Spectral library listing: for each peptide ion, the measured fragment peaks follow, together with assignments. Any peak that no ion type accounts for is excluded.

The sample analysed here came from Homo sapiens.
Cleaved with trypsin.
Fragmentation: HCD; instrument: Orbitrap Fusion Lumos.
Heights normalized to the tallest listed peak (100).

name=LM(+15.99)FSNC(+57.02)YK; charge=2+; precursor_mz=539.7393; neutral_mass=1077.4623
Ion m/z	rel. int. (%)	annotation
120.081	5	immonium F
129.102	8	y1-H2O
130.086	5	y1-NH3
133.043	3	immonium C(cam)
136.076	9	immonium Y
147.113	8	y1
197.129	19	b2-CH4SO
261.127	17	b2
267.116	7	internal M(+15.99)F-CO
275.082	4	internal NC(+57.02)
295.112	3	internal M(+15.99)F
296.107	4	internal C(+57.02)Y-CO
310.177	13	y2
324.101	2	internal C(+57.02)Y
331.139	2	internal FSN-H2O
344.197	4	b3-CH4SO
349.152	4	internal FSN
362.114	6	internal SNC(+57.02)
408.196	2	b3
438.147	2	internal NC(+57.02)Y
451.198	22	y7-CH4SO²⁺
470.208	19	y3
483.198	4	y7²⁺
507.741	17	p-CH4SO²⁺
509.182	8	internal FSNC(+57.02)
567.226	5	y4-NH3
584.250	15	y4
653.272	2	y5-H2O
654.255	4	y5-NH3
671.283	43	y5
705.303	3	b6-CH4SO
800.340	6	y6-H2O
801.329	7	y6-NH3
818.351	100	y6
901.388	20	y7-CH4SO
965.385	15	y7
END
Assignment confidence: very high

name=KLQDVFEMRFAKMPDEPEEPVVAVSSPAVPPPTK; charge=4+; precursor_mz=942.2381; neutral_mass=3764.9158
Ion m/z	rel. int. (%)	annotation
169.097	4	internal PA
169.133	9	internal PV-CO
171.113	3	internal VA
195.113	2	internal PP
197.128	7	internal PV
199.108	3	internal PT
209.092	2	internal EP-H2O
213.087	2	internal PD
227.103	6	internal EP
242.188	1	b2
256.129	2	internal SPA
268.166	3	internal PAV
296.197	5	internal PVV
327.203	2	y3-H2O
338.136	2	internal EPE-H2O
342.130	5	internal PDE
343.162	2	internal QDV
345.213	7	y3
356.146	12	internal EPE
365.220	1	internal PAVP
367.234	4	internal PVVA
370.244	2	b3
403.743	4	y8²⁺
442.267	20	y4
453.198	4	internal PEEP
466.302	2	internal PVVAV
473.170	2	internal MPDE
485.271	3	b4
521.309	5	y5-H2O
539.320	100	y5
552.270	1	internal PEEPV
584.342	3	b5
638.387	4	y6
683.356	2	b11²⁺
697.268	4	internal PDEPEE
747.400	2	b12²⁺
774.371	5	b19³⁺
803.913	2	b13-H2O²⁺
804.416	2	b13-NH3²⁺
806.478	18	y8
806.722	11	b20³⁺
812.923	3	b13²⁺
839.743	7	b21³⁺
860.451	3	b7
872.767	3	b22³⁺
893.509	7	y9
896.451	3	b23³⁺
918.963	3	b15²⁺
980.541	16	y10
983.483	7	b16²⁺
991.499	2	b8
1079.608	7	y11
1096.531	4	b18²⁺
1150.645	9	y12
1152.047	1	b19-H2O²⁺
1161.048	12	b19²⁺
1249.710	4	y13
1259.112	6	b21²⁺
1308.650	2	b22²⁺
1344.166	3	b23²⁺
1365.697	4	b11
1493.792	2	b12
1624.825	3	b13
END
Assignment confidence: very high

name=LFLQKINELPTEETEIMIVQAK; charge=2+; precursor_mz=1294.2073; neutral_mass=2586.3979
Ion m/z	rel. int. (%)	annotation
199.108	5	internal PT
200.104	6	internal QA
217.136	6	internal IM-CO
218.150	22	y2
228.135	13	internal IN
233.165	55	a2
242.150	39	internal LQ
244.093	9	internal NE
245.132	7	internal IM
257.162	14	internal QK
261.160	100	b2
299.171	6	internal VQA
310.140	10	internal PTE-H2O
328.151	16	internal PTE
328.199	20	y3-H2O
329.183	30	y3-NH3
341.221	6	internal IVQ
346.210	23	y3
356.231	5	b3-H2O
357.177	26	internal INE
370.245	18	internal LQK
374.245	36	b3
389.219	18	internal FLQ
445.278	47	y4
457.195	41	internal PTEE
470.263	10	internal INEL
475.222	6	internal TEIM
483.331	7	internal LQKI
485.276	8	b4-NH3
502.305	24	b4
558.244	16	internal PTEET
558.362	25	y5
612.386	7	b5-H2O
630.400	20	b5
687.287	42	internal PTEETE
689.405	34	y6
715.491	6	a6
725.474	31	b6-H2O
743.485	43	b6
802.488	17	y7
820.441	9	b14-NH3²⁺
857.531	13	b7
969.545	11	b8-NH3
986.571	25	b8
1032.578	12	y9
1071.653	5	a9
1082.631	15	b9-NH3
1099.656	39	b9
1161.618	7	y10
1471.750	6	y13-NH3
1488.767	61	y13
1601.854	11	y14
1844.944	10	y16
END
Assignment confidence: very high

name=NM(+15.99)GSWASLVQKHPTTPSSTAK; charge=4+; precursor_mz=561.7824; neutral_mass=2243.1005
Ion m/z	rel. int. (%)	annotation
159.091	26	immonium W
198.087	12	b2-CH4SO
218.150	10	y2
262.085	24	b2
295.660	13	y6²⁺
445.235	26	y9²⁺
513.766	17	y10²⁺
551.638	14	y16³⁺
590.314	72	y6
632.837	16	y12-H2O²⁺
633.333	28	y12-NH3²⁺
641.841	20	y12²⁺
673.359	9	y7-H2O
691.371	84	y7
747.916	16	y14²⁺
791.434	42	y15²⁺
792.420	34	y8
826.953	32	y16²⁺
871.454	10	y9-H2O
889.463	100	y9
1026.523	31	y10
END
Assignment confidence: very high

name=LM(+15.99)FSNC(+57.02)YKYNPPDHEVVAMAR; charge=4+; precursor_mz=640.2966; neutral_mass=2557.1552
Ion m/z	rel. int. (%)	annotation
175.119	10	y1
197.129	11	b2-CH4SO
202.082	7	internal SN
207.113	10	internal FS-CO
229.131	4	y2-NH3
235.108	11	internal FS
261.127	10	b2
275.082	6	internal NC(+57.02)
278.113	5	internal YN
292.168	3	internal YK
310.141	11	internal PPD
349.150	4	internal FSN
377.199	5	y3
447.202	3	internal PPDH
448.235	17	y4
456.741	16	y8²⁺
547.304	36	y5
553.771	4	y10-H2O²⁺
562.781	10	y10²⁺
576.245	9	internal PPDHE
602.302	15	y11-H2O²⁺
611.307	100	y11²⁺
646.372	35	y6
650.638	3	y16³⁺
668.331	12	y12²⁺
717.661	8	y18³⁺
717.997	12	y18³⁺ isotope
749.858	13	y13²⁺
766.687	9	y19³⁺
775.414	28	y7
805.384	3	y14-NH3²⁺
813.909	13	y14²⁺
912.471	18	y8
1027.491	9	y9
1124.550	24	y10
1221.604	37	y11
1335.645	8	y12
1498.712	6	y13
END
Assignment confidence: very high

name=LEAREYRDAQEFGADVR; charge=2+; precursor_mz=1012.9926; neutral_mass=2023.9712
Ion m/z	rel. int. (%)	annotation
157.109	1	y1-H2O
158.093	2	y1-NH3
175.119	14	y1
215.140	2	a2
243.135	3	b2
257.162	4	y2-NH3
274.189	100	y2
372.190	3	y3-NH3
389.217	1	y3
391.164	1	internal FGAD
470.274	4	b4
571.323	3	a5
599.317	4	b5
664.345	8	y6
681.331	1	b11²⁺
713.844	1	y12²⁺
734.383	1	a6
762.382	1	b6
769.361	1	y13-H2O²⁺
775.371	1	y7-H2O
778.365	1	y13²⁺
793.388	2	y7
867.403	1	b15-H2O²⁺
867.901	2	b15-NH3²⁺
882.929	3	y15-H2O²⁺
883.424	9	y15-NH3²⁺
891.935	9	y15²⁺
901.458	2	b7-NH3
918.483	4	b7
921.450	2	y8
925.944	3	b16²⁺
974.475	8	y9-H2O
992.487	43	y9
1003.994	18	p-H2O²⁺
1004.490	57	p-NH3²⁺
1016.485	7	b8-NH3
1033.511	7	b8
1087.523	1	b9-NH3
1089.505	1	y10-H2O
1090.489	4	y10-NH3
1107.511	8	y10
1215.580	2	b10-NH3
1344.626	3	b11-NH3
1361.649	2	b11
1409.652	1	y12-NH3
1426.675	1	y12
1491.683	1	b12-NH3
1538.701	2	y13-NH3
1619.760	2	b14-NH3
1636.787	2	b14
1637.777	4	b14 isotope
1733.800	3	b15-H2O
1734.782	14	b15-NH3
1751.806	8	b15
END
Assignment confidence: very high